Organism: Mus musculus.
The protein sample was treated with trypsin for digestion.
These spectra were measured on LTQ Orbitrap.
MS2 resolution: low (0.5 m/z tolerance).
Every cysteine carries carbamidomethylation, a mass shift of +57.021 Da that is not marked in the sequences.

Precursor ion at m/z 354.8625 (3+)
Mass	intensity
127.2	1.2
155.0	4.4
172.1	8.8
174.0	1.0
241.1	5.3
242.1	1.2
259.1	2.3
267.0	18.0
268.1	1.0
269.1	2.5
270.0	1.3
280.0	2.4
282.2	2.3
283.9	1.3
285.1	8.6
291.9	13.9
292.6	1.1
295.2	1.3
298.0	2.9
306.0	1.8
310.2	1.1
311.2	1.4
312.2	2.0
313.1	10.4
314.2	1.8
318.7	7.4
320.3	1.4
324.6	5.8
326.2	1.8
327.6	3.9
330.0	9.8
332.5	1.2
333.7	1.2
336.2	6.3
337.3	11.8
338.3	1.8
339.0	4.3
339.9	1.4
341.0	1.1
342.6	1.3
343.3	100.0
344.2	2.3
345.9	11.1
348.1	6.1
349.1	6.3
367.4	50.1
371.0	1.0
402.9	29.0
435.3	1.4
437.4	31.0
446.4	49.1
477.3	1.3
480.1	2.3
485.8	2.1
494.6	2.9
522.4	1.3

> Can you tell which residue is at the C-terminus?
R, arginine.

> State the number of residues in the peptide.
Peptide length = 10 residues.

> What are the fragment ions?
367.4 → y6++
402.9 → y7++ +A
446.4 → y8++ +S
172.1 → b2 +GN
259.1 → b3 +S
437.4 → y8-H2O++
155.0 → b2-NH3
241.1 → b3-H2O
312.2 → b4-H2O
313.1 → b4-NH3

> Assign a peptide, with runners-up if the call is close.
GNSAGIKLM(+15.99)R (prob. 99%)

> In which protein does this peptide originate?
PDZ domain-containing protein 8 (Pdzd8, B9EJ80), residues 987 to 996.

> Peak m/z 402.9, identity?
What appears at m/z 402.9 is y7++, namely the last 7 residues (AGIKLMR), charge 2+.